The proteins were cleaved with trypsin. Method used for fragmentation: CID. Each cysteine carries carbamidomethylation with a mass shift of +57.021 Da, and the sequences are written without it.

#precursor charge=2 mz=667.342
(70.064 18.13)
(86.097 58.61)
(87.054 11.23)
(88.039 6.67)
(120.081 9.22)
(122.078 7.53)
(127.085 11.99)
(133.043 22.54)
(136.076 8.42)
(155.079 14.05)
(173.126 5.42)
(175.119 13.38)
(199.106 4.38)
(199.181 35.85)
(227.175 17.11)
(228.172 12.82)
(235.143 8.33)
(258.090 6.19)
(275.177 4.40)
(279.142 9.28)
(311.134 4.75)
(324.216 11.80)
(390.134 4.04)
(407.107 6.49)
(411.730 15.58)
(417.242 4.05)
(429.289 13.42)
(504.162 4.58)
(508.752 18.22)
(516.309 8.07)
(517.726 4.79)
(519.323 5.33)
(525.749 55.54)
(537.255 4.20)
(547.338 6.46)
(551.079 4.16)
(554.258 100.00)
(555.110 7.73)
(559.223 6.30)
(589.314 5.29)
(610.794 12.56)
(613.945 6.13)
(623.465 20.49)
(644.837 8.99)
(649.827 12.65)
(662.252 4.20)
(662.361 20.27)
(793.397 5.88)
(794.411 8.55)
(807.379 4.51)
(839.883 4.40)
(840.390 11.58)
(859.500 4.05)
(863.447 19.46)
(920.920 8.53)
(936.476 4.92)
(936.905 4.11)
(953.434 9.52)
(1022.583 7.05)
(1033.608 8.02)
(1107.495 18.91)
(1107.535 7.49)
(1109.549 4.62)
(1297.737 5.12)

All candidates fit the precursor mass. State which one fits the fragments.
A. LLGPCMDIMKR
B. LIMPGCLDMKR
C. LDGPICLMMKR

A, i.e. LLGPCMDIMKR. Match counts for b and y ions: 10 for A, 6 for B and 2 for C.

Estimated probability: 99%
Fragment ions:
P immonium	70.06
L/I immonium	86.10
D immonium	88.04
C(cam) immonium	133.04
y1	175.12
a2	199.18
b2	227.18
int PC	258.09
int CMD	407.11
y8^2+	525.75
y4	547.34
y9^2+	554.26
y10^2+	610.79
y5	662.36
y6	793.40
y7	953.43
y9	1107.50